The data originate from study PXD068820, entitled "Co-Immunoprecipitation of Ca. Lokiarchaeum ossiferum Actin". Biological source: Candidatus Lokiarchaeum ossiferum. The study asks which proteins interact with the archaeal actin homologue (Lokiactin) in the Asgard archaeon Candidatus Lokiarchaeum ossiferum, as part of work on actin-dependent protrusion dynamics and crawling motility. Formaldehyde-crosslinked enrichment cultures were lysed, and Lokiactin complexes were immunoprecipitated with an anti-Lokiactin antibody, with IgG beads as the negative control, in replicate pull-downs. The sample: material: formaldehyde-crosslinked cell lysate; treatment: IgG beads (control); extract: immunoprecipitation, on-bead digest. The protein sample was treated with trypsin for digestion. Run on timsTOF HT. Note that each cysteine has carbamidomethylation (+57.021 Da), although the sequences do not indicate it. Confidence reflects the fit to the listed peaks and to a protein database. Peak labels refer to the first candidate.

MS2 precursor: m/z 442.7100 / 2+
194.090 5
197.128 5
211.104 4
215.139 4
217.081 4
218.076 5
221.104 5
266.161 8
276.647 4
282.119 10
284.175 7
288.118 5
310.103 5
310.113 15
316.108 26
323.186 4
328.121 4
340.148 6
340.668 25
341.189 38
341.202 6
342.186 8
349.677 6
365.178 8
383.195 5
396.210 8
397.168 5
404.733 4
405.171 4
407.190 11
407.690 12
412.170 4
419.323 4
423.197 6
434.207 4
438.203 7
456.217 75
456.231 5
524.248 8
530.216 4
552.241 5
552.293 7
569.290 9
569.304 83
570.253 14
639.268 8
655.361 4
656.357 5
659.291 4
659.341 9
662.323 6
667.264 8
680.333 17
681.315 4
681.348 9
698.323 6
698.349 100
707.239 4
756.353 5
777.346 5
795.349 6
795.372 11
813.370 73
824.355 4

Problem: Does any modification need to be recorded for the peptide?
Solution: No, nothing to report.

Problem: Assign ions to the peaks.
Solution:
y6	698.35
y5	569.30
y4	456.22
y7	813.37
y3	341.19
b3	316.11
y6-H2O 2+	340.67
y6-H2O	680.33
int DGH	310.11
y7-H2O	795.37
y7 2+	407.19
y2-H2O	266.16
y4-H2O	438.20
y2	284.18
int IDGH	423.20
y6 2+	349.68
a3	288.12
y5-NH3 2+	276.65
y6-NH3	681.32

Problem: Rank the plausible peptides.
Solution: ADEIDGHK
Certainty: confident
Competing matches: none in contention

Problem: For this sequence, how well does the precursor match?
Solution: Calc. m/z 442.7091, error +2.1 ppm.